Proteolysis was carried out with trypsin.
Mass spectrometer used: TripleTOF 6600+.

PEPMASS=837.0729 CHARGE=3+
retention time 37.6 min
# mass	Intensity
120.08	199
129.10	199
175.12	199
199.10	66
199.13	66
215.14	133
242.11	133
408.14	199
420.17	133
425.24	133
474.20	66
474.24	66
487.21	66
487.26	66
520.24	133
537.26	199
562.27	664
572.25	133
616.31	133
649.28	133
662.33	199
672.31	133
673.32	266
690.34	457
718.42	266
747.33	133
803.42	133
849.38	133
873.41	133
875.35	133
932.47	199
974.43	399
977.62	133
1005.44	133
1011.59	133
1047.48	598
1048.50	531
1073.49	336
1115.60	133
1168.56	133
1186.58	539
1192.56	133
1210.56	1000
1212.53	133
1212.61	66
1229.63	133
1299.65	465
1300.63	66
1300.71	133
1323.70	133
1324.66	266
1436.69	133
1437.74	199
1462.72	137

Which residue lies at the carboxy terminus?
Arginine, i.e. R.

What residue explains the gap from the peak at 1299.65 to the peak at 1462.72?
The step is 163.07; tyrosine (Y) has residue mass 163.06 and matches it.

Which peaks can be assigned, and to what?
- y1 +R, 175.12
- y5, 562.27
- y6 +Q, 690.34
- y7 +I, 803.42
- y8 +E, 932.47
- y9 +D, 1047.48
- y10 +Y, 1210.56
- y11²⁺ +I, 662.33
- y12 +L, 1436.69
- b7, 875.35
- b8 +V, 974.43
- b9 +V, 1073.49
- b9²⁺, 537.26
- b10 +L, 1186.58
- b11 +I, 1299.65
- b12 +Y, 1462.72
- y10-H2O, 1192.56
- b10-H2O, 1168.56
- internal YDE, 408.14

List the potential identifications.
{"KLC(cam)DENDVVLIYDEIQC(cam)GLGR": "secure, 99%"}

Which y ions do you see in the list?
y1, y5, y6, y7, y8, y9, y10, y11 and y12.